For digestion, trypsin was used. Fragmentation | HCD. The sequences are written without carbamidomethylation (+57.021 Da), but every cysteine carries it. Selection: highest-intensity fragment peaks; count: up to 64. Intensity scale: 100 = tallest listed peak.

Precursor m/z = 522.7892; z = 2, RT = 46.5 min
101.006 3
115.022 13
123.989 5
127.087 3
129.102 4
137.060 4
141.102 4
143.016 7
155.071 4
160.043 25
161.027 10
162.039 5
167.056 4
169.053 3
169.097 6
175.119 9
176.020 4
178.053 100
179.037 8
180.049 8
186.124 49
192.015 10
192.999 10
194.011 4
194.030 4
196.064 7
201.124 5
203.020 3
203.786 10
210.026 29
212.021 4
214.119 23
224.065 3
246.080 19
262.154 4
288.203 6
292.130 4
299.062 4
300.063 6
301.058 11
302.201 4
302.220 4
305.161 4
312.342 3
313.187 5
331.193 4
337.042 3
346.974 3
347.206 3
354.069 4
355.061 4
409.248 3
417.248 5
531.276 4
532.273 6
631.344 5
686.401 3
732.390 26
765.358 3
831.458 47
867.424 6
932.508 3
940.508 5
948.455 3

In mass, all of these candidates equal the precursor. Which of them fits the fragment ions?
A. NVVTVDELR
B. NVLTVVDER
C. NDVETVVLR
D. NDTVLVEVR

Answer A: NVVTVDELR. Matched ions (b and y): 9 for A, 3 for B, 2 for C and 1 for D.

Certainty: 99%
Assignments: y1 at 175.119 | a2 at 186.124 | b2 at 214.119 | y2 at 288.203 | b3 at 313.187 | y3 at 417.248 | y4 at 532.273 | y5 at 631.344 | y6 at 732.390 | y7 at 831.458